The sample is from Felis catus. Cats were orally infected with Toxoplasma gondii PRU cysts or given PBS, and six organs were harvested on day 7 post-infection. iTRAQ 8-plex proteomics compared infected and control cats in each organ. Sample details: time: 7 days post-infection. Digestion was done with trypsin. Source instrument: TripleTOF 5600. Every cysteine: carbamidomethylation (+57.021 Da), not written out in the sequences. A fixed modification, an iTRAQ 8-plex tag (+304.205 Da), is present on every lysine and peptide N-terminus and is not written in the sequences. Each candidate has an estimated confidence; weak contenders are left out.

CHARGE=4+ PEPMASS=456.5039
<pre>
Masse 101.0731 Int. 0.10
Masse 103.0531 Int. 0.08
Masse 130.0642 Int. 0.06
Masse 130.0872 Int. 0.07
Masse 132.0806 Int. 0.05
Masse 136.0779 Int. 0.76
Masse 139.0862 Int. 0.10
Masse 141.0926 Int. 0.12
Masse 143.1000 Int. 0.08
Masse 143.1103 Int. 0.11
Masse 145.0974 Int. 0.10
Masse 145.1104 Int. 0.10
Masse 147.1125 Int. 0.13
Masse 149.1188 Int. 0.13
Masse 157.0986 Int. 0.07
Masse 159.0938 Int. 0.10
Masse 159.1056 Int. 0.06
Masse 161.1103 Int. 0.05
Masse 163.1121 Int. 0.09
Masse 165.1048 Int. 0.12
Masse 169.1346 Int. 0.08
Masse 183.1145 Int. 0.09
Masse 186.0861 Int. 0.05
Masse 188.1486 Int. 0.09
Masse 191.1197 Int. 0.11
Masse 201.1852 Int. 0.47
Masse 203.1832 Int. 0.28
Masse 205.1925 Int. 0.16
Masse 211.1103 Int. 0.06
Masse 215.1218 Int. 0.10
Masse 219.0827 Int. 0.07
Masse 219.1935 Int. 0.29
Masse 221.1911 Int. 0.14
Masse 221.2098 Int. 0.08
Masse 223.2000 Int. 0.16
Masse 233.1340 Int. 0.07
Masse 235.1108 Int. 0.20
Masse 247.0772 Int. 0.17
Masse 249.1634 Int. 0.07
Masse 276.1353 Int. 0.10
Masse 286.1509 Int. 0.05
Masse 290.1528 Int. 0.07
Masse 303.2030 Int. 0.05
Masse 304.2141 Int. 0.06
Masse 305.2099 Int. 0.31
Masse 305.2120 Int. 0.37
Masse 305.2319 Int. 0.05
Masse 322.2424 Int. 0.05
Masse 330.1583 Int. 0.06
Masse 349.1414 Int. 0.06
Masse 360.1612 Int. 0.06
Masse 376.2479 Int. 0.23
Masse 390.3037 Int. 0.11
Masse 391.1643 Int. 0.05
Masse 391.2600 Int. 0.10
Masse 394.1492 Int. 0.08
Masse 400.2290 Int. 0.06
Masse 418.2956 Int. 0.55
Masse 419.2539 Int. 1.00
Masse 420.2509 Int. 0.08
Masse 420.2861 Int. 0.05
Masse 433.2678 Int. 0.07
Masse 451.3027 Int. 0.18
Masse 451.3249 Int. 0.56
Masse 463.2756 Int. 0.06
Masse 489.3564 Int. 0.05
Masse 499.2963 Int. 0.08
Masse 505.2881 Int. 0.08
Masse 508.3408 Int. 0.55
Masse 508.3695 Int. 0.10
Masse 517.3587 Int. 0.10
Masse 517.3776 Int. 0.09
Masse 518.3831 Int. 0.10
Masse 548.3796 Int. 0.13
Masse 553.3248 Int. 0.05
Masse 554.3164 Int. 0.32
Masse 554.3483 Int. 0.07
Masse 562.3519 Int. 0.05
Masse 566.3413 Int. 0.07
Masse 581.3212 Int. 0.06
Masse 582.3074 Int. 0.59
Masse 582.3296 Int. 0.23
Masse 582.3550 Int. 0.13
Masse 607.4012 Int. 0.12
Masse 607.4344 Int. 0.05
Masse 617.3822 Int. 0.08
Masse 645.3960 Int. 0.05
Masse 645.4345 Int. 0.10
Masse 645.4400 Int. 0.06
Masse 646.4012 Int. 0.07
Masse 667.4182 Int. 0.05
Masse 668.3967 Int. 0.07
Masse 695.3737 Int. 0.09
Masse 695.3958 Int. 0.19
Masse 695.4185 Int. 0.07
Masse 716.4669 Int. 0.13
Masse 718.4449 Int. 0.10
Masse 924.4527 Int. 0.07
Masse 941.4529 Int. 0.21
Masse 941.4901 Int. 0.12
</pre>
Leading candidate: NYIMDFQVGK, probability 99%
Theoretical neutral mass: 1821.9909 Da
Precursor mass error: -2.4 ppm
Bonds covered: 7 of 9
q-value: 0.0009
Protein: Cytosolic fatty-acid binding proteins domain-containing protein (RBP1, A0ABI7XRT8)
Protein positions: 60-69
Taxon: Felis catus
Observed mass: 1821.986 Da
Residues the ladder does not order: M4-D5, F6-Q7
Ion assignments: 419.2539 b1+; 136.0779 immonium Y; 451.3249 y1+; 508.3408 y2+; 305.2120 cleaved tag; 554.3164 a2+; 582.3296 b2+; 941.4529 b5+; 695.3958 b3+; 607.4012 y3+; 391.2600 a1+; 718.4449 y4-NH3+; 924.4527 b5-NH3+; 667.4182 a3+